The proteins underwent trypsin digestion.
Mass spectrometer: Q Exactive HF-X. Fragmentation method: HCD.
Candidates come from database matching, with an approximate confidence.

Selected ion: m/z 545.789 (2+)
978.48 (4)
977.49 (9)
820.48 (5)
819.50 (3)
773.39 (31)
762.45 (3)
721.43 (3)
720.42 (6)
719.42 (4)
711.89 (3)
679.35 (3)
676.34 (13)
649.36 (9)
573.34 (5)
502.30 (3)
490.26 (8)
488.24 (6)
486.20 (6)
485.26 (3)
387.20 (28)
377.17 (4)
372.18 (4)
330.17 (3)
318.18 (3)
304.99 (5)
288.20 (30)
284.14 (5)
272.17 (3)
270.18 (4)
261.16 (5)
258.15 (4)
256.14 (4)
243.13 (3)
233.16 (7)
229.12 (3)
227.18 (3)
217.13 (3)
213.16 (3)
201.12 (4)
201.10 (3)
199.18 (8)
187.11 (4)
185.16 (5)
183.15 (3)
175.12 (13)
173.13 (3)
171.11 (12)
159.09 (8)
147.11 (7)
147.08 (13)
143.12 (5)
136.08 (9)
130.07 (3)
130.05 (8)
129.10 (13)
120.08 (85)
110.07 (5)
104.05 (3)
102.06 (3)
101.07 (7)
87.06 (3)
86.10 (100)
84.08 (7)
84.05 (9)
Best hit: IGFPWSDIR
How sure: 0.99
Elemental formula: C52H75N13O13; Intensity explained: 62%; Order taken from the database: S6-D7
Assignments:
mz,ion
86.10,imm. L/I
120.08,imm. F
143.12,a2
159.09,imm. W
171.11,b2
175.12,y1
201.12,int DI-CO
229.12,int DI
256.14,int PW-CO
284.14,int PW
288.20,y2
318.18,b3
387.20,y6^2
486.20,int PWSD
490.26,y4
676.34,y5
773.39,y6
977.49,y8